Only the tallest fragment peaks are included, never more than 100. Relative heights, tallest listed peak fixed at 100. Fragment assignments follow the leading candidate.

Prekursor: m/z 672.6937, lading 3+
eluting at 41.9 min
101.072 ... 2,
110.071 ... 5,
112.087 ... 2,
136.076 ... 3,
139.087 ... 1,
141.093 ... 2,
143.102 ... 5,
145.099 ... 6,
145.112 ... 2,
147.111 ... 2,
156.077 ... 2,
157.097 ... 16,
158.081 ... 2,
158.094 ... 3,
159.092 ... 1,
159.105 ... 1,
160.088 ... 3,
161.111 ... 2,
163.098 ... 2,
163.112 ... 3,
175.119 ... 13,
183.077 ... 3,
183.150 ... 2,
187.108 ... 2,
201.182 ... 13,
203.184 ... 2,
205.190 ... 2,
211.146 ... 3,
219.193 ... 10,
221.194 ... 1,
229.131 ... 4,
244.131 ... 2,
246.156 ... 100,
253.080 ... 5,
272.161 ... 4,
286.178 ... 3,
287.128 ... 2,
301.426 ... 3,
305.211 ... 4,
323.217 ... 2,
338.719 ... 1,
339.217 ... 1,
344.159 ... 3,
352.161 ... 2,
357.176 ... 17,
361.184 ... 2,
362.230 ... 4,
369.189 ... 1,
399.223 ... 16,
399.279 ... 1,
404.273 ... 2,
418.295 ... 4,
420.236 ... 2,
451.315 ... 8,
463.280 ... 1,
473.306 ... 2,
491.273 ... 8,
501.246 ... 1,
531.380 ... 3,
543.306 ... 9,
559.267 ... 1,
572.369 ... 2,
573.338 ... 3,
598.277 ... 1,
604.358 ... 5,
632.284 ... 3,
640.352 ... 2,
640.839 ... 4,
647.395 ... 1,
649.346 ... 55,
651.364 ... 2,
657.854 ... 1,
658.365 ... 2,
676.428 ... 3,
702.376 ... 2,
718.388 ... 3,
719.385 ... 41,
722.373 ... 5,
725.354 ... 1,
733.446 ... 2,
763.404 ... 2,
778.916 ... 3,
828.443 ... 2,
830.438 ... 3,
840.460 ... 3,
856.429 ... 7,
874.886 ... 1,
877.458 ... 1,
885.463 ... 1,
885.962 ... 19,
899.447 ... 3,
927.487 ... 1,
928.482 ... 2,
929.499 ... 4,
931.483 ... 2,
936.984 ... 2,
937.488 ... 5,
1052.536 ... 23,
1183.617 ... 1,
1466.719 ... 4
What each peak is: 175.119 is y1, 246.156 is y2, 361.184 is y3, 573.338 is y5, 702.376 is y6, 830.438 is y7, 929.499 is y8, 543.306 is y9^2+, 649.346 is y11^2+, 763.404 is y13^2+, 362.230 is b1, 491.273 is b2, 604.358 is b3, 719.385 is b4, 931.483 is b6, 657.854 is b9^2+, 722.373 is b10^2+, 778.916 is b11^2+, 828.443 is b12^2+, 885.962 is b13^2+, 158.094 is y1-NH3, 229.131 is y2-NH3, 344.159 is y3-NH3, 1183.617 is y10-NH3, 640.352 is y11-H2O^2+, 640.839 is y11-NH3^2+, 877.458 is b13-NH3^2+, 463.280 is a2, 357.176 is int. VQE, 369.189 is int. PDR, 399.223 is int. LVDA, 725.354 is int. PDRVQE, 101.072 is Imm-Q, 112.087 is Imm-R-NH3, 305.211 is tag ion
Best match: (itraq8)-GELDPDRVQELVDAR
Confidence: 0.99
Elemental formula: C78[13C]7H142N25[15N]O30
Theoretical neutral mass: 2015.0590 Da
Mass error: +0.1 ppm
Explained intensity: 61%
Organism: Penaeus vannamei
Neutral mass: 2015.059 Da

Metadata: Sampled organism(s): Penaeus vannamei. Sample details: material: hepatopancreas; treatment: white spot syndrome virus infection; time: 12 h post infection. The enzyme used for digestion was trypsin. The instrument was Q Exactive HF.